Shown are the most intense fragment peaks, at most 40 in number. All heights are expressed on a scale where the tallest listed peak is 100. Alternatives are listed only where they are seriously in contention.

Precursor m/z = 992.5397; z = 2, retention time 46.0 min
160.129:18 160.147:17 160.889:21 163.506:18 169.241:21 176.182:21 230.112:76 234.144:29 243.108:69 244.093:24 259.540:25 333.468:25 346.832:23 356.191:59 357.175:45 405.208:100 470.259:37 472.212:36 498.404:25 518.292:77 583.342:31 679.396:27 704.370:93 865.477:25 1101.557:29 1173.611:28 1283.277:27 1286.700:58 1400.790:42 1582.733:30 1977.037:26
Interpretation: TQNQLILNELLWLGNSK [0.99]
PTMs: none
Molecular formula: C89H146N24O27
Calculated mass: 1983.0789 Da
Precursor error: -7.1 ppm
Matched intensity: 62%
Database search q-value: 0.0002
Species: Flavobacterium johnsoniae
Observed mass: 1983.065 Da
Residues the ladder does not order: T1-Q2, N3-Q4, N8-L11, G14-N15, S16-K17
Identified fragments:
230.11,b2
234.14,y2
243.11,int(QN)
244.09,int(NE)
356.19,int(NQL)
357.18,int(LNE)
405.21,y4
470.26,int(ILNE)
472.21,b4
518.29,y5
704.37,y6
1173.61,y10
1286.70,y11

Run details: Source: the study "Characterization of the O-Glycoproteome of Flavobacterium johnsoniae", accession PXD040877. The specimen is from Flavobacterium johnsoniae UW101. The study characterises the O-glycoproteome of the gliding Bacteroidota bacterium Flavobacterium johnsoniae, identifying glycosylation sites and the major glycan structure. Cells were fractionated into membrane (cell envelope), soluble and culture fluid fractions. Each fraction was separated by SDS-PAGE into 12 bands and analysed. Conditions of this sample: strain: UW101; material: soluble fraction; extract: SDS-PAGE gel bands, trypsin digest. Protein digestion was performed with trypsin. Mass spectrometer: Orbitrap Fusion Lumos.